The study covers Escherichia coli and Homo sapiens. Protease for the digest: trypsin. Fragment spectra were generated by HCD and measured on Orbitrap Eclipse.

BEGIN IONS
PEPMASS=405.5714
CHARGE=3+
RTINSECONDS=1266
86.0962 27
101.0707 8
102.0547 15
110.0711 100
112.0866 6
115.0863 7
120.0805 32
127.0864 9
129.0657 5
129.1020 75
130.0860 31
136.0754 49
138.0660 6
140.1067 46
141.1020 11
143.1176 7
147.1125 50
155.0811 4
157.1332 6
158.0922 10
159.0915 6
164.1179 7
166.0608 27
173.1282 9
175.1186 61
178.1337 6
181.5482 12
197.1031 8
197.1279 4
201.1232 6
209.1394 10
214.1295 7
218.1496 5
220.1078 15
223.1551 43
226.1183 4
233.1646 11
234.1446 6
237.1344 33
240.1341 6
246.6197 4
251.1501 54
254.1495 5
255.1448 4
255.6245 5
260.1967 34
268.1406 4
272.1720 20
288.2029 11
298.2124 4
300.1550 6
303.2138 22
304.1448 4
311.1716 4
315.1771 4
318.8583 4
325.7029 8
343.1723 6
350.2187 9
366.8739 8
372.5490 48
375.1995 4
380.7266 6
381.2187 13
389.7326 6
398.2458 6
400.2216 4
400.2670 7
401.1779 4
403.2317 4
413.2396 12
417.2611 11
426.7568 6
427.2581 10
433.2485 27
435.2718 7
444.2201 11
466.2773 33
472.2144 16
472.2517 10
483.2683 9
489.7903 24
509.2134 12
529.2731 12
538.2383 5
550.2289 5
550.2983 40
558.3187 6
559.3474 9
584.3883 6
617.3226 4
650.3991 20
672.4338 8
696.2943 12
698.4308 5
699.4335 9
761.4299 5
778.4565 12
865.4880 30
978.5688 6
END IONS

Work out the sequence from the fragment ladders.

Precursor m/z 405.5714, charge 3+, neutral mass 1213.692 Da.

y series | from C-terminus | start H2O + H+ (19.018):
y1 175.1186: +156.1008 = R
y2 303.2138: +128.0952 = K
y3 466.2773: +163.0635 = Y
y? 650.3991: +184.1218 = possibly A + L/I (order not shown)
y? 778.4565: +128.0574 = Q
y? 865.4880: +87.0315 = S
y? 978.5688: +113.0808 = L/I
Beyond the last y ion, up to the whole peptide (MH+): 236.13 = possibly H + V (order not shown)

Starting from a proton (1.007), the b series reads from the N-terminus:
b2 237.1344: +236.1271 = possibly H + V (order not shown)
b3 350.2187: +113.0843 = L/I

What the steps support is [236.1271]LSQ[184.1218]YKR; they leave the rest open. Each L may be isoleucine.

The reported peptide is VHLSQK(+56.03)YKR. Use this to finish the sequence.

236.1271 Da is VH, whose residues add up to 236.127.
184.1218 Da is K(+56.03), whose residues add up to 184.121.
Whole peptide: calculated 1213.693 Da, measured 1213.692.

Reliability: 0.90
Ion assignments: immonium L/I (86.10) | immonium Q (101.07) | immonium H (110.07) | immonium R-NH3 (112.09) | immonium Y (136.08) | y1-NH3 (158.09) | y1 (175.12) | a2 (209.14) | b2 (237.13) | y2 (303.21) | y4++ (325.70) | b3 (350.22) | y8+++ (372.55) | y5-NH3++ (381.22) | y5++ (389.73) | int SQK(+56.03) (400.22) | y6++ (433.25) | y3 (466.28) | y7++ (489.79) | y8++ (558.32) | y4 (650.40) | y5-NH3 (761.43) | y5 (778.46) | y6 (865.49) | y7 (978.57)